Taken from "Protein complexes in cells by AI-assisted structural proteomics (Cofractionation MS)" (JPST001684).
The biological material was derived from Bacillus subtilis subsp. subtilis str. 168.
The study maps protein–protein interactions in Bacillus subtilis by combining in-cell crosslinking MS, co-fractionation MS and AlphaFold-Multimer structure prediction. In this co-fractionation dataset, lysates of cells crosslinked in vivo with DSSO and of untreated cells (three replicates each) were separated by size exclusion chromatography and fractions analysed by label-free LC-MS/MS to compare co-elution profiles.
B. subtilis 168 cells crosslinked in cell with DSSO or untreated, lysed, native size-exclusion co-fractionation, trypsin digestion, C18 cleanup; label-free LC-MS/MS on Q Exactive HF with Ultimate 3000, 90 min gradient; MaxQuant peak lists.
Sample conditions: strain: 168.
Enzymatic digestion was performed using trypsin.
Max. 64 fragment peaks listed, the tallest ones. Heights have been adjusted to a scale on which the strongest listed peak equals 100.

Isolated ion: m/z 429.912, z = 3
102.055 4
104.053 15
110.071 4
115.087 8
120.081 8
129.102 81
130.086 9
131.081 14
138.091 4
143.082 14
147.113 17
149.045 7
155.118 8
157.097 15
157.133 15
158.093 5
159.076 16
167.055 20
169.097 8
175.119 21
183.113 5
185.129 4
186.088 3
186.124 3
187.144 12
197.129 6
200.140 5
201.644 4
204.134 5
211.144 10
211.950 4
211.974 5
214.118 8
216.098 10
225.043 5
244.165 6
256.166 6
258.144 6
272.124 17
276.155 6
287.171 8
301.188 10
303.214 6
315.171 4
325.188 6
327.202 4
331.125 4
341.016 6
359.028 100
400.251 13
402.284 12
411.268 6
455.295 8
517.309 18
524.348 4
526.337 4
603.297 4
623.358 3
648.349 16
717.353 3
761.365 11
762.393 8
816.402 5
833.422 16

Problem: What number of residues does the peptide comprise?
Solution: It has 12 residues.

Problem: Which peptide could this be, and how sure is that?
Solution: KAAALANMDVKR (prob. 99%)

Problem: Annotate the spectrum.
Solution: [(175.119, "y1+"), (517.309, "y4+"), (648.349, "y5+"), (833.422, "y7+"), (104.053, "imm(M)"), (402.284, "y3+"), (762.393, "y6+"), (455.295, "b5+"), (214.118, "internal AAA"), (303.214, "y2+"), (256.166, "internal AAL"), (325.188, "b4-NH3+"), (816.402, "y7-NH3+"), (158.093, "y1-NH3+"), (200.140, "b2+"), (183.113, "b2-NH3+"), (526.337, "b6+"), (327.202, "internal AAAL"), (201.644, "y3++"), (623.358, "b7-NH3+")]

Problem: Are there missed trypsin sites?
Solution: It contains 2, located after K1 and K11.

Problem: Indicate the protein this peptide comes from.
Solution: Aspartate ammonia-lyase (ansB, P26899), residues 57 to 68.